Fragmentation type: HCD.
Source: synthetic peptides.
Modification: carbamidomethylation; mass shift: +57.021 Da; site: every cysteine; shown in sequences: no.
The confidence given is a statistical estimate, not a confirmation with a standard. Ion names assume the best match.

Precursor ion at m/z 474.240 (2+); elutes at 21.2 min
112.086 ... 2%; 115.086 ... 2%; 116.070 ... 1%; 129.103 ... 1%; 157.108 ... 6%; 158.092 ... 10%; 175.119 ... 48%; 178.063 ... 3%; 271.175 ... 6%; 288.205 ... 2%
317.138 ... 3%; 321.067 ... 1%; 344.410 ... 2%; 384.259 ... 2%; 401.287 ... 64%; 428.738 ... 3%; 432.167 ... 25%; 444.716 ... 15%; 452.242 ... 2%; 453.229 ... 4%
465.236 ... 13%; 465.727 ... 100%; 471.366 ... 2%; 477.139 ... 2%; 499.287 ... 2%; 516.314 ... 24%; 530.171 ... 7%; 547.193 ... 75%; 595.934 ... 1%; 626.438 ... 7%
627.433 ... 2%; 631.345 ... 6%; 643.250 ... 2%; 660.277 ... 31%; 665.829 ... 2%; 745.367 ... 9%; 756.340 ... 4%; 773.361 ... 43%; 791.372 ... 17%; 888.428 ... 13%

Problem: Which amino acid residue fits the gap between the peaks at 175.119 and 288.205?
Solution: Subtraction gives 113.086, which matches the residue mass of leucine or isoleucine (L/I) (113.084).

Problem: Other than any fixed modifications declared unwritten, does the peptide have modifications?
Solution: Modifications to report: none.

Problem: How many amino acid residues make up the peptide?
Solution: A total of 7 residues.

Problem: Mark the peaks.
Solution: 175.119 -> y1, 288.205 -> y2, 401.287 -> y3, 516.314 -> y4, 631.345 -> y5, 791.372 -> y6, 317.138 -> b2, 432.167 -> b3, 547.193 -> b4, 660.277 -> b5, 773.361 -> b6, 157.108 -> y1-H2O, 158.092 -> y1-NH3, 271.175 -> y2-NH3, 384.259 -> y3-NH3, 499.287 -> y4-NH3, 530.171 -> b4-NH3, 643.250 -> b5-NH3, 756.340 -> b6-NH3, 745.367 -> a6, 465.236 -> prec-H2O++, 465.727 -> prec-NH3++, 112.086 -> Imm-R-NH3

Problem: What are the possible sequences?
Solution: RCDDLLR [99%]

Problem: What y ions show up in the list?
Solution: y1, y2, y3, y4, y5 and y6.